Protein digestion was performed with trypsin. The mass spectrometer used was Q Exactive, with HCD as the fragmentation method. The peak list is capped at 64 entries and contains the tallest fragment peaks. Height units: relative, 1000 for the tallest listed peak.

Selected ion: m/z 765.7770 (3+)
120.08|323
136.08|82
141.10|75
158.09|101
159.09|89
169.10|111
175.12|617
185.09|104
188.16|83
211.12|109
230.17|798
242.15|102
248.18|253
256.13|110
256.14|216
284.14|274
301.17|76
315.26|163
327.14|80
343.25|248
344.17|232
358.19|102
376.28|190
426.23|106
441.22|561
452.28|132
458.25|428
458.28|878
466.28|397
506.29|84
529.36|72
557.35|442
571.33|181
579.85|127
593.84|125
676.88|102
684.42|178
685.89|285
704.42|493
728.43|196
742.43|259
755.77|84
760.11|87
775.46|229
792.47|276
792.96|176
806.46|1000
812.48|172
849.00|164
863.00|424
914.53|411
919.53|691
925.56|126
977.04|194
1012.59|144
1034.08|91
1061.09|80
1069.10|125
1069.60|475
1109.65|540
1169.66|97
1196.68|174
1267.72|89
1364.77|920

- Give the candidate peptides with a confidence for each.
  (tmt)-LDVFARPASPSLQLLPWR (prob. 0.99)

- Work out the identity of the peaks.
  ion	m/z
y1	175.12
y3	458.25
y4	571.33
y5	684.42
y6	812.48
y7	925.56
y8	1012.59
y9	1109.65
y10	1196.68
y11	1267.72
y12	1364.77
y17(2+)	977.04
b1	343.25
b2	458.28
b3	557.35
b4	704.42
b5	775.46
b6(2+)	466.28
b9(2+)	593.84
b11(2+)	685.89
b12(2+)	742.43
b13(2+)	806.46
b14(2+)	863.00
y1-NH3	158.09
y2-NH3	344.17
y3-NH3	441.22
b6-NH3	914.53
b7-NH3(2+)	506.29
b9-NH3	1169.66
b11-H2O(2+)	676.88
a1	315.26
a3	529.36
parent-NH3(3+)	760.11
int PA-CO	141.10
int PA	169.10
int SP	185.09
int LQ	242.15
int PAS	256.13
int PW-CO	256.14
int PW	284.14
int PSLQ	426.23
int QLLP	452.28
imm(F)	120.08
imm(W)	159.09
whole tag	230.17

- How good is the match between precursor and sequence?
  The mass error is -0.5 ppm, as the calculated m/z is 765.7773.

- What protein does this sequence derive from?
  RelA-associated inhibitor (PPP1R13L, Q8WUF5), residues 272 to 289.